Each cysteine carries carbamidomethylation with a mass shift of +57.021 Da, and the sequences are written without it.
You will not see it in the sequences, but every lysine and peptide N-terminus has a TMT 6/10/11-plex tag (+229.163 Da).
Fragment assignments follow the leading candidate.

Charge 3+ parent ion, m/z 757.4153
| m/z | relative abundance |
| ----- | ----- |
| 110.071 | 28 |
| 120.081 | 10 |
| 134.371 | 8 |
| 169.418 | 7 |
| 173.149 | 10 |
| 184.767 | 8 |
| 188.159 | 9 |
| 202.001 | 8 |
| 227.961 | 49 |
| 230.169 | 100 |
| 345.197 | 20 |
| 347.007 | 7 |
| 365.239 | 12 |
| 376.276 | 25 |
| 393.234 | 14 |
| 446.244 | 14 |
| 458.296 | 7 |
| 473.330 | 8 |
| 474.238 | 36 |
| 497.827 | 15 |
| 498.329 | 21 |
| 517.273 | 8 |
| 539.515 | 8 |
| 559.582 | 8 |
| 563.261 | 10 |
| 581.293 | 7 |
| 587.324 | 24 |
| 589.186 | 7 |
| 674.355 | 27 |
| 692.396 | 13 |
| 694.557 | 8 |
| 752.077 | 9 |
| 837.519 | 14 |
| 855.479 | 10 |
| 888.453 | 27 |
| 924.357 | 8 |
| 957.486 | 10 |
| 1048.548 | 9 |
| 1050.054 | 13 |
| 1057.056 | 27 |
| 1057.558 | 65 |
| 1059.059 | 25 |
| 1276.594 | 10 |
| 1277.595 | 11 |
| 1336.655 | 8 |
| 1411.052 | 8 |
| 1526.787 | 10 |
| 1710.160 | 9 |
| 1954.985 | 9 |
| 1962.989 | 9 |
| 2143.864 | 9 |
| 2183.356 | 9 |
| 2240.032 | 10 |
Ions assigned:
- y1 +K, 376.276
- y4(2+) +FNK, 497.827
- b1 +D, 345.197
- b2 +E, 474.238
- b3 +I, 587.324
- b4 +S, 674.355
- b6 +VD, 888.453
- b9 +CLD, 1276.594
- a2, 446.244
- Imm-F, 120.081
- cleaved tag, 230.169
- b9 isotope, 1277.595
Possible sequences:
1) DEISVDCLDFNKK - almost certain
PTMs: only the fixed ones | Molecular formula: C91[13C]12H167N20[15N]3O31S | Precursor error: +0.4 ppm | Backbone bonds with an ion: 7 of 12 | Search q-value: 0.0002 | Residues whose order the peaks leave open: V5-D6, C7-D9, F10-K12

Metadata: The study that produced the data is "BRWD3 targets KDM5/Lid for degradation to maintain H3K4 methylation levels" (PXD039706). Organism: Drosophila melanogaster. Experimental condition: material: embryos; time: 18-24 h after egg laying; extract: anti-HA immunoprecipitation; mixed conditions: BRWD3-HA IP and Oregon-R control IP, 3 replicates each. Digestion: trypsin. Instrument used: Orbitrap Fusion. Fragmentation used: HCD.